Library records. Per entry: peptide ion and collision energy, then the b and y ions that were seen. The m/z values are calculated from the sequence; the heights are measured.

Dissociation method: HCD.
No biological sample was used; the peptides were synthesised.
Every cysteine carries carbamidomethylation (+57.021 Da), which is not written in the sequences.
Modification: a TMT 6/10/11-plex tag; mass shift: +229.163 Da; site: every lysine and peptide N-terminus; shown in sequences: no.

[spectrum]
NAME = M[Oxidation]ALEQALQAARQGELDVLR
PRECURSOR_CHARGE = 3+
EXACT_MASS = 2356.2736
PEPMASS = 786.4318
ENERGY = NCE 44
m/z (Th)	INTENSITY	annotation
175.119	100	y_1
387.271	95	y_3
615.382	14	y_5
801.446	14	y_7
929.505	14	y_8
288.203	13	y_2
991.045	12	y_18 2+
561.327	10	b_3
502.298	8	y_4
448.243	7	b_2
690.369	7	b_4
834.463	7	y_15 2+
955.526	7	y_17 2+
377.206	6	b_1
889.465	6	b_6
818.428	5	b_5
678.373	3	y_12 2+
744.425	3	y_6
807.435	2	b_13 2+
898.984	2	y_16 2+
614.344	1	y_11 2+

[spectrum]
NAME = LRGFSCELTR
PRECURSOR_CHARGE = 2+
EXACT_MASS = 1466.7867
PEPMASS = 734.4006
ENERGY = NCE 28
m/z (Th)	INTENSITY	annotation
175.119	100	y_1
540.279	56	b_7 2+
969.446	46	y_8
389.251	39	y_3
1079.551	36	b_7
647.345	26	b_9 2+
343.254	22	b_1
499.355	22	b_2
596.821	22	b_8 2+
276.167	10	y_2
475.758	10	b_6 2+
1192.635	9	b_8
563.277	7	y_9 2+
678.324	6	y_5
912.424	6	y_7
395.742	5	b_5 2+
518.293	5	y_4

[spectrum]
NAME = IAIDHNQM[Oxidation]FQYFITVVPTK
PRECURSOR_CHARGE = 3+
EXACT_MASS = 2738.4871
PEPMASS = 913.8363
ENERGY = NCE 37
m/z (Th)	INTENSITY	annotation
574.376	100	y_3
722.366	33	b_10 2+
511.285	30	b_7 2+
584.803	29	b_8 2+
673.445	28	y_4
376.276	24	y_1
642.402	23	b_4
658.337	20	b_9 2+
447.256	16	b_6 2+
803.898	14	b_11 2+
873.561	14	y_6
343.254	11	b_1
779.461	10	b_5
477.323	8	y_2
893.504	8	b_6
414.291	7	b_2
1021.563	7	b_7
390.234	6	b_5 2+
986.645	6	y_7
527.375	5	b_3
877.432	4	b_12 2+
287.692	3	y_3 2+
1133.713	2	y_8
1315.667	2	b_9
1168.598	1	b_8

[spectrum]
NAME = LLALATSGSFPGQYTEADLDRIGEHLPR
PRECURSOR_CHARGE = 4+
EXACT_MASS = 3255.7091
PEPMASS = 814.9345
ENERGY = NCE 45
m/z (Th)	INTENSITY	annotation
527.375	100	b_3
640.460	79	b_4
711.497	51	b_5
343.254	45	b_1
456.338	41	b_2
175.119	26	y_1
272.172	26	y_2
603.341	23	y_10 2+
1034.016	18	y_18 2+
522.315	17	y_4
489.286	15	y_8 2+
821.463	13	y_7
812.544	12	b_6
696.373	10	y_12 2+
708.379	10	y_6
811.418	10	y_14 2+
892.950	9	y_15 2+
985.490	8	y_17 2+
1043.630	8	b_9
977.564	7	y_8
385.256	3	y_3
651.357	3	y_5
660.855	3	y_11 2+
899.576	3	b_7
956.598	3	b_8
760.894	2	y_13 2+

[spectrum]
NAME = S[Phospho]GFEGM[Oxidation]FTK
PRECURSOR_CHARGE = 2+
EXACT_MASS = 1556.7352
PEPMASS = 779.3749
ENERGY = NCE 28
m/z (Th)	INTENSITY	annotation
397.169	100	b_1
376.276	88	y_1
477.323	42	y_2
624.392	40	y_3
828.449	34	y_5
601.258	25	b_3
1161.581	25	y_8
787.323	10	b_5
957.491	10	y_6
771.427	9	y_4
454.190	7	b_2
934.358	6	b_6
1081.426	6	b_7
1104.560	3	y_7

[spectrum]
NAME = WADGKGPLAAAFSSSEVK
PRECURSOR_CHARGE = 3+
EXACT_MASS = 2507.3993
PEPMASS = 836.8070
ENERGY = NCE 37
m/z (Th)	INTENSITY	annotation
602.314	100	b_3
376.276	95	y_1
677.898	88	b_9 2+
713.416	80	b_10 2+
748.935	70	b_11 2+
642.379	60	b_8 2+
475.344	50	y_2
865.483	47	y_6
416.250	39	b_1
954.054	34	y_15 2+
778.451	33	y_5
1012.551	31	y_7
537.311	28	b_6 2+
691.419	28	y_4
822.469	25	b_12 2+
1083.588	22	y_8
487.287	20	b_2
508.800	18	b_5 2+
604.387	18	y_3
1154.625	17	y_9
585.837	12	b_7 2+
865.985	11	b_13 2+
1017.538	11	b_16 2+
1047.086	11	y_17 2+
1225.663	8	y_10
1011.567	7	y_16 2+
1016.593	6	b_5
1073.614	6	b_6
659.335	5	b_4
909.501	5	b_14 2+
1492.821	5	y_13
953.017	4	b_15 2+
1067.073	3	b_17 2+
1354.788	3	b_9
1435.799	3	y_12
925.543	2	y_14 2+
1170.667	2	b_7
1283.751	2	b_8
1338.747	2	y_11

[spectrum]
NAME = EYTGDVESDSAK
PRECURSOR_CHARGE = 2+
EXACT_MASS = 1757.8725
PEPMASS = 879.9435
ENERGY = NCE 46
m/z (Th)	INTENSITY	annotation
359.213	100	b_1
795.372	71	b_5
376.276	37	y_1
534.345	36	y_3
522.276	33	b_2
447.313	14	y_2
623.324	12	b_3
680.345	10	b_4
736.404	7	y_5
649.372	6	y_4
865.446	5	y_6
894.441	5	b_6
1225.542	5	b_9

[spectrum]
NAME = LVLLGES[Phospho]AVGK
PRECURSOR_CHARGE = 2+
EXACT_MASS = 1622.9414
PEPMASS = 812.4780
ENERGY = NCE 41
m/z (Th)	INTENSITY	annotation
343.254	100	b_1
376.276	50	y_1
442.323	48	b_2
555.407	40	b_3
433.297	31	y_2
668.491	16	b_4
532.366	10	y_3
603.403	10	y_4
725.512	7	b_5
854.555	6	b_6
1281.702	4	y_10
1069.549	3	y_8